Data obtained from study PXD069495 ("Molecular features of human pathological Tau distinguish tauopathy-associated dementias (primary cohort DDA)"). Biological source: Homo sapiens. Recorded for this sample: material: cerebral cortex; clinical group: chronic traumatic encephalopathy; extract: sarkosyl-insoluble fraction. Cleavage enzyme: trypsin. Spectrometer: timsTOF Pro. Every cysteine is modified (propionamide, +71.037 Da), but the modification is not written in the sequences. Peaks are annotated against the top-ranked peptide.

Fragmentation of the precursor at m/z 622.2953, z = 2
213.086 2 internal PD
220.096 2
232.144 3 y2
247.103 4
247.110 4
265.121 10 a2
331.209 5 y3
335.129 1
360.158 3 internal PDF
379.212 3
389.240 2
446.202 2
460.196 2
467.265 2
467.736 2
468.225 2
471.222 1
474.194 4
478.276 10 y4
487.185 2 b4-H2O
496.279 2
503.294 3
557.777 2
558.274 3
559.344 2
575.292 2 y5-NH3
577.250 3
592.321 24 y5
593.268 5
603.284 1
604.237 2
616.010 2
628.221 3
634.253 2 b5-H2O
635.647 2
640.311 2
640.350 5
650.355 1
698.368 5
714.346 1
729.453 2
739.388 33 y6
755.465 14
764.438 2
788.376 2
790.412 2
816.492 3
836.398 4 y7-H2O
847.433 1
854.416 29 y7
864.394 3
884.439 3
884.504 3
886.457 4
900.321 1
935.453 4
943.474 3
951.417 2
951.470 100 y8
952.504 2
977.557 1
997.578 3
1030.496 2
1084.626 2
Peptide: EYPDFNFVGR [confident, 99%]
Mods: none | Chemical formula: C58H78N14O17 | Precursor error: +7.3 ppm | Intensity explained: 63% | Cleavages seen: 7 of 9 | Species: Homo sapiens